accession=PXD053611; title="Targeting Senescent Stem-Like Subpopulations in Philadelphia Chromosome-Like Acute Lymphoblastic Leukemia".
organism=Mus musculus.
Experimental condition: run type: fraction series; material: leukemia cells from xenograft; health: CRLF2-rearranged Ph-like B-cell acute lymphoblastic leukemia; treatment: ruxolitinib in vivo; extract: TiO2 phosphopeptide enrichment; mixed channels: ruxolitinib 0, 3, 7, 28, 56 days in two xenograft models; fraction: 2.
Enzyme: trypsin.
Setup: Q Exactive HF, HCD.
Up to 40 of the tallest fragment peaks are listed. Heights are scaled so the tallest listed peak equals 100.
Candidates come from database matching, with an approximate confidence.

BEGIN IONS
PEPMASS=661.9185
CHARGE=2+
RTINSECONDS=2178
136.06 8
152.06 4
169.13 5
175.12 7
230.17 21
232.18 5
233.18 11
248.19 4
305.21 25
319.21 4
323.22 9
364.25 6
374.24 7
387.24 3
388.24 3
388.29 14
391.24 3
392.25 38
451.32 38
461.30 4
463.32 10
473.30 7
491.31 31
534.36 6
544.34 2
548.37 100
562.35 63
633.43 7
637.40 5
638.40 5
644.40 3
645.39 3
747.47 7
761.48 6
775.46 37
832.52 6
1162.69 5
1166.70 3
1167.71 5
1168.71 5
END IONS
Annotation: 305.21 = whole tag; 364.25 = a1+; 392.25 = b1+; 451.32 = y1+; 463.32 = a2+; 473.30 = b2-H2O+; 491.31 = b2+; 534.36 = a3+; 544.34 = b3-H2O+; 548.37 = y2+; 562.35 = b3+; 644.40 = y3-H2O+; 645.39 = y3-NH3+; 747.47 = a5+; 761.48 = y4+; 775.46 = b5+; 832.52 = y5+
Interpretation: (tmtpro)-SVAVNPK(tmtpro)
Probability correct: 0.98
Next best: nothing close
Modifications: a TMTpro tag on the N-terminus and a TMTpro tag on K7
Elemental formula: C47[13C]14H105N11[15N]4O16
Mass error: +0.7 ppm
Share of listed intensity explained: 73%
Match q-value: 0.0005
Source protein: Structural maintenance of chromosomes protein 4 (Smc4, Q8CG47)
Position in protein: 1272-1278
Neutral mass: 1321.822 Da